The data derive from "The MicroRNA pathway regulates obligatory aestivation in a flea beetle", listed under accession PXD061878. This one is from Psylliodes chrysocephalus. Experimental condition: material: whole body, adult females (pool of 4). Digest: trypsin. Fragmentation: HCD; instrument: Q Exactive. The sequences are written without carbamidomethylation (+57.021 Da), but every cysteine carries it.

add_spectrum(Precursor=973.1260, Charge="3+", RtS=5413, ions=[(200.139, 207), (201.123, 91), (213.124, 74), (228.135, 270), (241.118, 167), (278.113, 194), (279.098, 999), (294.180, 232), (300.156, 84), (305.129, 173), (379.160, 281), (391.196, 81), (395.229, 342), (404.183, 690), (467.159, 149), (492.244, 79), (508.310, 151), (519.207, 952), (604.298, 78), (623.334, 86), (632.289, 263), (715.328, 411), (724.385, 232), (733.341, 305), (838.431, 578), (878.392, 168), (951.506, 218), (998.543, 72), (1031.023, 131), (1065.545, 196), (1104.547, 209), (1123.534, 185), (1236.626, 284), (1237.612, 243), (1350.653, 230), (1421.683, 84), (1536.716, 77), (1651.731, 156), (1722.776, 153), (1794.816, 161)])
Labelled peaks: 294.18 [y2] | 395.23 [y3] | 508.31 [y4] | 623.33 [y5] | 724.39 [y6] | 838.43 [y7] | 951.51 [y8] | 1065.55 [y9] | 1236.63 [y11] | 1350.65 [y12] | 1421.68 [y13] | 1536.72 [y14] | 1651.73 [y15] | 1722.78 [y16] | 379.16 [int. TYN] | 391.20 [int. YNI] | 492.24 [int. ITYN]
Suggested sequence: AGLYDITYNIAADDANGNNINTDLTFK
Estimated confidence: very likely, 90%
Could also be: none close
Mods: none; Formula: C127H193N33O46; Intensity explained: 36%; Bond coverage: 14 of 26; Protein: Apolipophorin (PSYICH_LOCUS3168, A0A9P0CET2); Location: 1592-1618; Taxon: Psylliodes chrysocephalus